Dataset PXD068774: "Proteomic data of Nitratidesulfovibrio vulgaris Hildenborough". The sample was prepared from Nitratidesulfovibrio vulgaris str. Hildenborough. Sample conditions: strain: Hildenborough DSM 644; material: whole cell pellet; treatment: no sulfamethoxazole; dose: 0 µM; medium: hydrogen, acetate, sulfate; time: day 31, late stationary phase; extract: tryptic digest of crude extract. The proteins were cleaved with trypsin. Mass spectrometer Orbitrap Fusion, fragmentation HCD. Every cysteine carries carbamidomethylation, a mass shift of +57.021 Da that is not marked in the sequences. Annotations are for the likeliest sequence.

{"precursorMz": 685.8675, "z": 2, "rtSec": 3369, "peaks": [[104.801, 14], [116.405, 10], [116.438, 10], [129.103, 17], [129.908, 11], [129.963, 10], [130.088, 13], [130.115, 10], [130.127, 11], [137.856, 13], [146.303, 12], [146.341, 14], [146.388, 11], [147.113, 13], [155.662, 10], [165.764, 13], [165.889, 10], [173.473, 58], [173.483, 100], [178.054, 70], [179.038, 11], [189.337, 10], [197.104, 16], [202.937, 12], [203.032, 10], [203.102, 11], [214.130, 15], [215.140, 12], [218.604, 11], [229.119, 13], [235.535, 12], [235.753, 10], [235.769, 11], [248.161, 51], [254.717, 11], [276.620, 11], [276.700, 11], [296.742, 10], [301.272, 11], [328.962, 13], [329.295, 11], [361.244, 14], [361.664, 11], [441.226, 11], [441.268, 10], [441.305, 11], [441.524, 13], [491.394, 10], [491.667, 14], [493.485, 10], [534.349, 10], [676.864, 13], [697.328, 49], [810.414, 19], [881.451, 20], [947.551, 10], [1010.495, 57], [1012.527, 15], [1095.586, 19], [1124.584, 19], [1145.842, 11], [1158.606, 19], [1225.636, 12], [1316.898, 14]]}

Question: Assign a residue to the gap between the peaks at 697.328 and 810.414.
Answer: The gap amounts to 113.086; the matching residue is leucine or isoleucine (L/I) at residue mass 113.084.

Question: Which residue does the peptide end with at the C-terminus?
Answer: K (lysine).

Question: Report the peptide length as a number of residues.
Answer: 13 residues in total.

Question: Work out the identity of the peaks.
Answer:
147.113: y1
248.161: y2
361.244: y3
214.130: b2
697.328: b7
810.414: b8
881.451: b9
441.226: b9^2
1010.495: b10
129.103: y1-18
130.088: y1-17
197.104: b2-17
676.864: precursor-18^2

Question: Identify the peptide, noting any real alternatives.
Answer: GRPAEADIAELTK (secure, 99%)

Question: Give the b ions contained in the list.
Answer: b2, b7, b8, b9 and b10.